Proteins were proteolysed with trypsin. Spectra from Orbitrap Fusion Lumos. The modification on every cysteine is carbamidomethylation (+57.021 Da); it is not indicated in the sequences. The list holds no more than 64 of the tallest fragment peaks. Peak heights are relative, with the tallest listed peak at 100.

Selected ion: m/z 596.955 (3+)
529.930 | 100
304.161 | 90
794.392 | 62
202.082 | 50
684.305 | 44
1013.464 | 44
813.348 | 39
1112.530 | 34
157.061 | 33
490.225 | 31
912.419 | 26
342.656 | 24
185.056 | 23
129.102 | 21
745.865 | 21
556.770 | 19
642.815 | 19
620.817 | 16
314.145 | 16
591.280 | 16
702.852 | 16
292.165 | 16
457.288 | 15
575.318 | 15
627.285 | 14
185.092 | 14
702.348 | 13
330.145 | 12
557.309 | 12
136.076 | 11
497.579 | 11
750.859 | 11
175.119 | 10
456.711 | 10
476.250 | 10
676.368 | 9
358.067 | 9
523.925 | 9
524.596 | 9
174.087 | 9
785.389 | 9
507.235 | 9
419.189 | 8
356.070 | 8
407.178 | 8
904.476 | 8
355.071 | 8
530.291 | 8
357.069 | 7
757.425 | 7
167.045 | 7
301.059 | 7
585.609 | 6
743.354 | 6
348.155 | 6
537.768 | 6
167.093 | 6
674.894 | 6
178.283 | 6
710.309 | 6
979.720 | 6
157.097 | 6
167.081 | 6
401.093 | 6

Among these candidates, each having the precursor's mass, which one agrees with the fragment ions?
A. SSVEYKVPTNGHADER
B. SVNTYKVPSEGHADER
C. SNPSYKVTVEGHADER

C
For the b and y ions, the match counts are 9 for A, 11 for B and 22 for C.

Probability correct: 0.99
Ion assignments:
136.08	imm. Y
157.10	internal PS-CO
167.08	internal PS-H2O
174.09	a2
175.12	y1
185.06	b2-NH3
185.09	internal PS
202.08	b2
292.17	internal YK
304.16	y2
314.15	y5++
330.15	internal PSY-H2O
342.66	y6++
348.16	internal PSY
407.18	y7++
419.19	y3
456.71	y8++
476.25	internal PSYK
490.23	y4
497.58	y13+++
507.24	y9++
529.93	y14+++
556.77	y10++
575.32	internal PSYKV
591.28	p-NH3+++
620.82	y11++
627.29	y5
676.37	internal PSYKVT
684.31	y6
702.35	y12++
702.85	y12++ iso1
743.35	b14++
745.87	y13++
785.39	y14-H2O++
794.39	y14++
813.35	y7
912.42	y8
1013.46	y9
1112.53	y10